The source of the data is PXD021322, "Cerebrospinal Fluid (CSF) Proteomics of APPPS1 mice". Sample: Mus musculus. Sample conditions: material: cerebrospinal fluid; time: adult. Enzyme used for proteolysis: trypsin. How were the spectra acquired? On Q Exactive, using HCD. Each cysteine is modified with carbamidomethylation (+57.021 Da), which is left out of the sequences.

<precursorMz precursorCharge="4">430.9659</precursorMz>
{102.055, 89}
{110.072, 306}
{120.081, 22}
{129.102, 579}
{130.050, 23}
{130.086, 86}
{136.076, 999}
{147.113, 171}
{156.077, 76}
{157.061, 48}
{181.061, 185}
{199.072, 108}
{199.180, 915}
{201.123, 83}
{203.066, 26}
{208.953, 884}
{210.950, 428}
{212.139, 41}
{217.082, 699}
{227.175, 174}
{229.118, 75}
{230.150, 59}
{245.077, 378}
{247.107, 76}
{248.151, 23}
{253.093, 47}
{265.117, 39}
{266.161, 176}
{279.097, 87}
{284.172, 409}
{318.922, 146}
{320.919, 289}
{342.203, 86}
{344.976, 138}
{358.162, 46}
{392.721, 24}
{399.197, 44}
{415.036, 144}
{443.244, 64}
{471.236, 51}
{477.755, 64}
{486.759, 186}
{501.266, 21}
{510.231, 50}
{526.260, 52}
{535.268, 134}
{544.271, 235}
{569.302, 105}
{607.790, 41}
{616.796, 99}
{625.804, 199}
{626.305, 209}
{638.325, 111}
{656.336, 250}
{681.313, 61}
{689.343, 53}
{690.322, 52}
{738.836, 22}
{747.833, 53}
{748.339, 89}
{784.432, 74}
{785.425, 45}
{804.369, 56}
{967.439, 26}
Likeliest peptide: LIDEYDSTKSGLDHK
Est. probability: 99%
Modifications: none | Elemental formula: C74H117N19O28 | Theoretical neutral mass: 1719.8315 Da | Explained intensity: 73% | Backbone bonds with an ion: 13 of 14 | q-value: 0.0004 | Measured neutral mass: 1719.834 Da | Order not fixed by the main ion series: G11-L12
Assigned peaks: 147.113 is y1, 284.172 is y2, 399.197 is y3, 569.302 is y5, 656.336 is y6, 784.432 is y7, 392.721 is y7 2+, 443.244 is y8 2+, 486.759 is y9 2+, 544.271 is y10 2+, 625.804 is y11 2+, 690.322 is y12 2+, 747.833 is y13 2+, 804.369 is y14 2+, 227.175 is b2, 342.203 is b3, 471.236 is b4, 129.102 is y1-H2O, 130.086 is y1-NH3, 266.161 is y2-H2O, 638.325 is y6-H2O, 477.755 is y9-H2O 2+, 535.268 is y10-H2O 2+, 616.796 is y11-H2O 2+, 681.313 is y12-H2O 2+, 738.836 is y13-H2O 2+, 199.180 is a2, 201.123 is internal ID-CO, 203.066 is internal DS, 212.139 is internal TK-H2O, 217.082 is internal DE-CO, 229.118 is internal ID, 230.150 is internal TK, 245.077 is internal DE, 253.093 is internal DH, 279.097 is internal YD, 358.162 is internal IDE, 102.055 is immonium E, 110.072 is immonium H, 136.076 is immonium Y, 626.305 is y11 2+ iso1, 748.339 is y13 2+ iso1